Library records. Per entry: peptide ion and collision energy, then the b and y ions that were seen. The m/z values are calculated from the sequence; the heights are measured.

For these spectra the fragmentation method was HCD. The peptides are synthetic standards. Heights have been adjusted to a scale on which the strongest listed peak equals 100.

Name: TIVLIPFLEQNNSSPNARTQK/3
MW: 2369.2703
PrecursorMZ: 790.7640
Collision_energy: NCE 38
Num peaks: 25
147.113 3 y1
215.139 100 b2
314.207 72 b3
376.219 4 y3
407.730 1 y7++
427.292 15 b4
532.320 5 y4
603.357 4 y5
672.834 1 y12++
717.400 3 y6
737.356 2 y13++
793.898 3 y14++
814.453 28 y7
867.432 2 y15++
901.485 13 y8
915.958 9 y16++
972.500 2 y17++
988.517 13 y9
1102.560 10 y10
1216.603 16 y11
1344.661 11 y12
1473.704 11 y13
1586.788 4 y14
1733.857 2 y15
1830.909 2 y16

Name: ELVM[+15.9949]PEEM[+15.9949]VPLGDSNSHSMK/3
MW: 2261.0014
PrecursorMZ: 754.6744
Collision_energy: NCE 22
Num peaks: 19
147.113 2 y1
243.134 11 b2
342.202 6 b3
481.703 1 y9++
489.238 7 b4
586.772 20 y11++
636.306 2 y12++
709.824 1 y13++
774.345 4 y14++
790.351 2 y7
838.866 2 y15++
887.393 100 y16++
960.910 23 y17++
962.400 6 y9
991.411 4 b8
1010.445 7 y18++
1075.484 2 y10
1090.479 5 b9
1172.536 11 y11

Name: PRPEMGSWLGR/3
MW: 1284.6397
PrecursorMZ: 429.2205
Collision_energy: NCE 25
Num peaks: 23
173.116 4 y3++
175.119 6 y1
232.140 55 y2
240.632 9 b4++
254.161 20 b2
266.156 14 y4++
306.152 9 b5++
309.672 9 y5++
334.663 17 b6++
345.224 100 y3
378.179 16 b7++
471.219 11 b8++
480.257 49 b4
516.750 5 y9++
531.304 60 y4
594.801 4 y10++
611.297 18 b5
618.336 41 y5
668.318 43 b6
675.357 45 y6
755.350 39 b7
806.398 4 y7
941.430 12 b8

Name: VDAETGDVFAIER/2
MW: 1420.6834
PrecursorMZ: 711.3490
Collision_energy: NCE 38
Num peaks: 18
175.119 43 y1
215.103 100 b2
286.140 34 b3
304.162 17 y2
415.182 4 b4
417.246 13 y3
488.283 27 y4
573.251 4 b6
635.351 54 y5
688.278 2 b7
734.420 73 y6
849.446 21 y7
906.468 68 y8
1007.516 86 y9
1118.536 12 b11
1136.558 22 y10
1207.595 21 y11
1322.622 13 y12

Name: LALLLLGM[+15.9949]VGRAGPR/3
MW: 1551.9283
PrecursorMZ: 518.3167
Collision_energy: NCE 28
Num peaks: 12
185.128 24 b2
298.213 28 b3
411.297 14 b4
430.232 2 y8++
458.743 45 y9++
515.285 59 y10++
524.381 8 b5
571.827 100 y11++
628.369 59 y12++
637.465 2 b6
684.911 53 y13++
720.429 21 y14++

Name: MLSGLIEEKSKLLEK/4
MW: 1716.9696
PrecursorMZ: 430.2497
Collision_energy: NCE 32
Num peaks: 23
147.113 45 y1
245.132 23 b2
276.155 27 y2
332.164 4 b3
389.185 14 b4
389.239 25 y3
406.243 4 y10+++
423.276 16 y7++
443.938 5 y11+++
487.798 24 y8++
491.956 3 y13+++
502.324 18 y4
552.319 46 y9++
608.861 100 y10++
630.419 8 y5
665.403 20 y11++
693.914 59 y12++
717.451 46 y6
737.430 54 y13++
845.545 23 y7
974.588 29 y8
1103.631 30 y9
1216.715 8 y10

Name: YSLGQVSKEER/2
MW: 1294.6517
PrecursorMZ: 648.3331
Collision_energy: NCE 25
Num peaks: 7
304.162 1 y2
466.743 1 y8++
523.285 3 y9++
566.801 2 y10++
648.335 100 b6
747.400 1 y6
932.480 2 y8

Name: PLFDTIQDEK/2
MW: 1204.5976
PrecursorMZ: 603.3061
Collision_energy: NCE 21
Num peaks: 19
147.113 6 y1
211.144 67 b2
276.155 29 y2
358.213 14 b3
391.182 8 y3
473.239 15 b4
498.238 2 y8++
519.241 8 y4
554.780 3 y9++
574.287 5 b5
632.325 8 y5
687.371 5 b6
733.373 15 y6
815.430 4 b7
848.400 24 y7
930.457 24 b8
995.468 100 y8
1059.499 4 b9
1108.552 14 y9